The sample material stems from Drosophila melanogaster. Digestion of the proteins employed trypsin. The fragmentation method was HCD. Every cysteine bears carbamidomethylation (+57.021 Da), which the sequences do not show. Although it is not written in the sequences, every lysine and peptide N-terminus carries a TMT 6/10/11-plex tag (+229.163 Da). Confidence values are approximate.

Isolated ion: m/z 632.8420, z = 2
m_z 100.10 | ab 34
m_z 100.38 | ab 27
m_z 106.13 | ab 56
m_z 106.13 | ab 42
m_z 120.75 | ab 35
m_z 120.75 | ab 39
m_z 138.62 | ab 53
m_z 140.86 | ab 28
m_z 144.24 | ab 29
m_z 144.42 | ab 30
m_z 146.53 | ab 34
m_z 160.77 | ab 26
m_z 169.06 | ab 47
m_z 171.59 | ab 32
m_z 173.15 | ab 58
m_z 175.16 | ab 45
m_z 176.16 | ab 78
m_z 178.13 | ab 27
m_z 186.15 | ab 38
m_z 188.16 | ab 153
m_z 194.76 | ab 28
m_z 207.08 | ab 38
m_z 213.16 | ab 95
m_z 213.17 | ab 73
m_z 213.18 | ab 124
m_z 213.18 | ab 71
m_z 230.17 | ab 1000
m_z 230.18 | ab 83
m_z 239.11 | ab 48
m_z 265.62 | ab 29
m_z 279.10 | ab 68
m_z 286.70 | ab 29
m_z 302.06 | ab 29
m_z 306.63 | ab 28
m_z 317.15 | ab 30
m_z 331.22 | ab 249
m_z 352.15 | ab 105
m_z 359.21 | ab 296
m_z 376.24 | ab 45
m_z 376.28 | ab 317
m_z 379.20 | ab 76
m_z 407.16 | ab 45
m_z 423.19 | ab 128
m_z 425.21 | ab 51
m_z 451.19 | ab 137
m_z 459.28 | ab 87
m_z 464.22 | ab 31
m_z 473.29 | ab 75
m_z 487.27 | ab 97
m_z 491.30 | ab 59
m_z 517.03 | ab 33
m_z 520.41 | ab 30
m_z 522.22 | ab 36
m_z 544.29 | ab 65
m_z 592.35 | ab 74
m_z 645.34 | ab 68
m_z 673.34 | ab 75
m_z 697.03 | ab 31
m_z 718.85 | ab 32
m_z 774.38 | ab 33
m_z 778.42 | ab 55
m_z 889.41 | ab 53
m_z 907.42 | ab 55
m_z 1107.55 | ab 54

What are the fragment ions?
y1 +K 376.28
y2 +D 491.30
y3 +T 592.35
y5 +GE 778.42
b1 +E 359.21
b2 +Q 487.27
b3 +G 544.29
b4 +E 673.34
b5 +T 774.38
b6 +D 889.41
y2-H2O 473.29
a1 331.22
a2 459.28
a4 645.34
tag ion 230.17

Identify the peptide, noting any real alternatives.
EQGETDK
Conf.: firm